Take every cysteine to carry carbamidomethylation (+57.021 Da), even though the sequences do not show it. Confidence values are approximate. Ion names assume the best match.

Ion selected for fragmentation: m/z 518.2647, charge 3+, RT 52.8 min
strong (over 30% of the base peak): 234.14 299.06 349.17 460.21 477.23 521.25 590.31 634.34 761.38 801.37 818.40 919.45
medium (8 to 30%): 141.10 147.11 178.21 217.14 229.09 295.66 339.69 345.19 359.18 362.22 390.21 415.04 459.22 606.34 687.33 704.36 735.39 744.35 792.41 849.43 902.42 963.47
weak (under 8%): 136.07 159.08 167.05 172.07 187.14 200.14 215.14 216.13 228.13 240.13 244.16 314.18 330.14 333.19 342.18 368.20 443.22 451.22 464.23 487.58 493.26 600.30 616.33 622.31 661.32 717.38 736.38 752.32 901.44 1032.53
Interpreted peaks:
y8: 818.40
b3: 521.25
b4: 634.34
y9: 919.45
y4: 477.23
y2: 234.14
y5: 590.31
y8-NH3: 801.37
y3: 349.17
y4-NH3: 460.21
y7: 761.38
b2: 390.21
y6: 704.36
y9-NH3: 902.42
b8: 963.47
b7: 849.43
b5: 735.39
y4-H2O: 459.22
a4: 606.34
y7-NH3: 744.35
y1: 147.11
internal GGN: 229.09
b6: 792.41
y5(2+): 295.66
y6-NH3: 687.33
a2: 362.22
internal TG: 159.08
b5(2+): 368.20
b4-H2O: 616.33
internal TGGN: 330.14
internal GGNL: 342.18
a3: 493.26
y9-H2O: 901.44
internal IT: 215.14
y2-H2O: 216.13
y10: 1032.53
y9-H2O(2+): 451.22
b5-H2O: 717.38
internal NL: 228.13
internal NL-CO: 200.14
internal GN: 172.07
internal IT-CO: 187.14
Proposed peptide: K[GG]FMITGGNLQDSK (prob. 0.99)
Modifications: a diglycine remnant of ubiquitin on K1 | Precursor error: +0.5 ppm | Intensity explained: 82% | Backbone bonds with an ion: 11 of 12 | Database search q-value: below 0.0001 | From protein: Deoxyribonuclease TATDN1 (TATDN1, Q6P1N9) | Neutral mass: 1551.772 Da

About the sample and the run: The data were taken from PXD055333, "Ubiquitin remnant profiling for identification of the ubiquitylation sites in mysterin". In terms of species, the sample is from Homo sapiens. The proteins underwent trypsin digestion. Spectra were acquired by HCD fragmentation; the instrument was Orbitrap Fusion Lumos.